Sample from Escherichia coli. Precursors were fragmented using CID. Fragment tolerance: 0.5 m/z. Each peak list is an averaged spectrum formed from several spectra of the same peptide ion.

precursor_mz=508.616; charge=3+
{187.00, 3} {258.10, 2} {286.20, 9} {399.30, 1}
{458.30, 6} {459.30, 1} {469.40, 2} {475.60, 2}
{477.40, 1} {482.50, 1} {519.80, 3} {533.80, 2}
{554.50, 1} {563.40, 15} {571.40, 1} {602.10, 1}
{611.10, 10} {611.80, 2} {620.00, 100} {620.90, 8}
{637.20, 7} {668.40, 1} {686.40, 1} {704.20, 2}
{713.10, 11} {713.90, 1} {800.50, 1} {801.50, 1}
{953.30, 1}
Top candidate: VWLTSHNDLGIIR
Posterior probability: 99%
Modified residues: none | Molecular formula: C69H110N20O19 | Calculated mass: 1522.8256 Da | Order not shown by the fragments: T4-S5, D8-L9, G10-R13
Fragment assignments: a2 258.10 | b2 286.20 | b3 399.30 | y4 458.30 | y4 isotope 459.30 | y8++ 469.40 | b9++ 533.80 | y10++ 563.40 | y11-H2O++ 611.10 | y11++ 620.00 | y6 686.40 | y12++ 713.10 | y7 800.50